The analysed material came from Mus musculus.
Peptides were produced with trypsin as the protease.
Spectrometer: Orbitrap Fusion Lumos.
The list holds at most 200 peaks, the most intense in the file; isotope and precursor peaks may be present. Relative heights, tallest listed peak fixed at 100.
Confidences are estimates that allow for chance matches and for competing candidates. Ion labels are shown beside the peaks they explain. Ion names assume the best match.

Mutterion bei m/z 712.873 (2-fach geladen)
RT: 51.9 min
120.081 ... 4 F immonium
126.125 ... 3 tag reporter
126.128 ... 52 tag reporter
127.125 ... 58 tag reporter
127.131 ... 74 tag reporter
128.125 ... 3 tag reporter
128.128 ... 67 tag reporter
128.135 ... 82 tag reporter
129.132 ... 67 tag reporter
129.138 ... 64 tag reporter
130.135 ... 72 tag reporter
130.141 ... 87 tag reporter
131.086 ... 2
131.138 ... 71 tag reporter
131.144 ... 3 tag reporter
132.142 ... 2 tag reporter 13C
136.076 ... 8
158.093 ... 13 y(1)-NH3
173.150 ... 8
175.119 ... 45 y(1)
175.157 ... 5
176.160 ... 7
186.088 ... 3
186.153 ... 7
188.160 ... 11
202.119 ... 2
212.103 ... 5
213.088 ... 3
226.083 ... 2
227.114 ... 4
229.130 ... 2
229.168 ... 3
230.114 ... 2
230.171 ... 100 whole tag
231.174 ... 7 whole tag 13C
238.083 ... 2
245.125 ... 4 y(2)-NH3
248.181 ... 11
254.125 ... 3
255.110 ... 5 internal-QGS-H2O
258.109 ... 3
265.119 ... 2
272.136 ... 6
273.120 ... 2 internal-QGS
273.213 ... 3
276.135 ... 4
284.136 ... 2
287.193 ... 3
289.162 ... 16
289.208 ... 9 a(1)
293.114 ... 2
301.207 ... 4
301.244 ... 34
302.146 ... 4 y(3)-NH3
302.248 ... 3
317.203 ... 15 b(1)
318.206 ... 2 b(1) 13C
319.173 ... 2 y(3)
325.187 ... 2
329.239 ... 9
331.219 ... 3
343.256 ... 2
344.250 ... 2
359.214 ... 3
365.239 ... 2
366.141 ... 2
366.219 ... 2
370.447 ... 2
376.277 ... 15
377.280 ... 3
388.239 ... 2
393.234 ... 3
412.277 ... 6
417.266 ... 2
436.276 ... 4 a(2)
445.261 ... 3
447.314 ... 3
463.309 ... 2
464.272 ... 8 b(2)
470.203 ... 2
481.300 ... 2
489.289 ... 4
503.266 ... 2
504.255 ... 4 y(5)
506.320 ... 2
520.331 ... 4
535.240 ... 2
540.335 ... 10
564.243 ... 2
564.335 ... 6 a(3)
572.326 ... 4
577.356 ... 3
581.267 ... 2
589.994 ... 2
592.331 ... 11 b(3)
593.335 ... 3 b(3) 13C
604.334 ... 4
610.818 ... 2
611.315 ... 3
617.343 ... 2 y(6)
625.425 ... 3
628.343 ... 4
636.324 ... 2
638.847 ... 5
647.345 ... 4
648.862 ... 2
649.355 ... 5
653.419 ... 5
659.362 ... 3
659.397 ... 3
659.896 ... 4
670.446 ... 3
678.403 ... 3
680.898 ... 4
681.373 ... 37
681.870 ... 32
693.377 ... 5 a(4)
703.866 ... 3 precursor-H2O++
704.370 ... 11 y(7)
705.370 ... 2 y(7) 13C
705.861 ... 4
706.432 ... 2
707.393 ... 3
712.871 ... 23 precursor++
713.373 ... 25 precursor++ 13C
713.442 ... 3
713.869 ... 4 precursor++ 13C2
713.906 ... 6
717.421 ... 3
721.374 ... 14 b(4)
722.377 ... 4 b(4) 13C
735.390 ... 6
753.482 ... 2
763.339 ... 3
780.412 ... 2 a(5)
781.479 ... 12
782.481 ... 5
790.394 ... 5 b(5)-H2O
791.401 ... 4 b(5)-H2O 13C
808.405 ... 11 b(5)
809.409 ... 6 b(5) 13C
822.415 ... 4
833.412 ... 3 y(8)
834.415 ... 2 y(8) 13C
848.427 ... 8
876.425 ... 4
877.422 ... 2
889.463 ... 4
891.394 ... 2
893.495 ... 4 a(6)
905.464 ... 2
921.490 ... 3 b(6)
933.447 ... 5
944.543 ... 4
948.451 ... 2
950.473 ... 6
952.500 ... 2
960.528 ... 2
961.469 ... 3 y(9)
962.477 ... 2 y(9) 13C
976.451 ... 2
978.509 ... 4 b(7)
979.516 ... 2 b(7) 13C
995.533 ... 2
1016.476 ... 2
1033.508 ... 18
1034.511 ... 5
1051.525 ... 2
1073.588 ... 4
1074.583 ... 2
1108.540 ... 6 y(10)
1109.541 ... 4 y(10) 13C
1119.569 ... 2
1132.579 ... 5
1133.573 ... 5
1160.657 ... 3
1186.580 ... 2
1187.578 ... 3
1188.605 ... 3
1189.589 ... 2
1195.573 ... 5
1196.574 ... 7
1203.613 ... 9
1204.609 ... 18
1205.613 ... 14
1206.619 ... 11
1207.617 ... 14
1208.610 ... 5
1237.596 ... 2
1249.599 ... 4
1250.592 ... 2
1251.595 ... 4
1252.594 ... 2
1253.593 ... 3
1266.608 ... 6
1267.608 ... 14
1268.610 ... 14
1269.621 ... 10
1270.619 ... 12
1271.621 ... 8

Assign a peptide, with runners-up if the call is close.
[+229.1629]-SFQESLGQGSR (prob. 0.99)

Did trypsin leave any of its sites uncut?
No.

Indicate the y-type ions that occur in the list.
y1, y3, y5, y6, y7, y8, y9 and y10.

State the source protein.
Prickle-like protein 2 (Prickle2, Q80Y24), residues 732 to 742.

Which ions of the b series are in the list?
b1, b2, b3, b4, b5, b6 and b7.